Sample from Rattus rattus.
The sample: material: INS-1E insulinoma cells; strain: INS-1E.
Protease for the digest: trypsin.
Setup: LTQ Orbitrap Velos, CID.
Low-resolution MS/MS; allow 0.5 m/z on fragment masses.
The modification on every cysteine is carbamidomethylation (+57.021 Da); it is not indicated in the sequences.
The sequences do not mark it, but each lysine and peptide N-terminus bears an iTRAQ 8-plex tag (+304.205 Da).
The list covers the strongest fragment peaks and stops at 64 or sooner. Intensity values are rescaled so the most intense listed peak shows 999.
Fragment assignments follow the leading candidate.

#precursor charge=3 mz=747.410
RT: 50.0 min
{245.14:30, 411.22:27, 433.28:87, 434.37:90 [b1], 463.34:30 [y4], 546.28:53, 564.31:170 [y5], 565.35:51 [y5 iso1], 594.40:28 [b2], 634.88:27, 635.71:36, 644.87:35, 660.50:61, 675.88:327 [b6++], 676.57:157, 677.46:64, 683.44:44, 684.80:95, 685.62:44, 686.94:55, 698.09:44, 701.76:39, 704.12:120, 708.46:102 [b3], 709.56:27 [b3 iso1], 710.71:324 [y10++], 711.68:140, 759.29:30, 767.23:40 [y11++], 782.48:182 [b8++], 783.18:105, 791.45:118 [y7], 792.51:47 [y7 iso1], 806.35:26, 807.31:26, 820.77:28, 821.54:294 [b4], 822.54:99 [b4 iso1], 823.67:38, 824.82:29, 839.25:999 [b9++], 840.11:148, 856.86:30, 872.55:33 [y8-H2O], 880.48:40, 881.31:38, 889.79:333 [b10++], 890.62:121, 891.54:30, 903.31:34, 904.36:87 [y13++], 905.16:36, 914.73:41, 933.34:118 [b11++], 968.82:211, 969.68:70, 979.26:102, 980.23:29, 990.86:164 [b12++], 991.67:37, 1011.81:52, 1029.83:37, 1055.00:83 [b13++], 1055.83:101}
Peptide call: ECNLPKVNITSDEL, probability 90%
Molecular formula: C82[13C]14H162N24[15N]2O32S; Share of listed intensity explained: 59%; Cleavages seen: 12 of 13; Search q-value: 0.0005; Precursor neutral mass: 2239.208 Da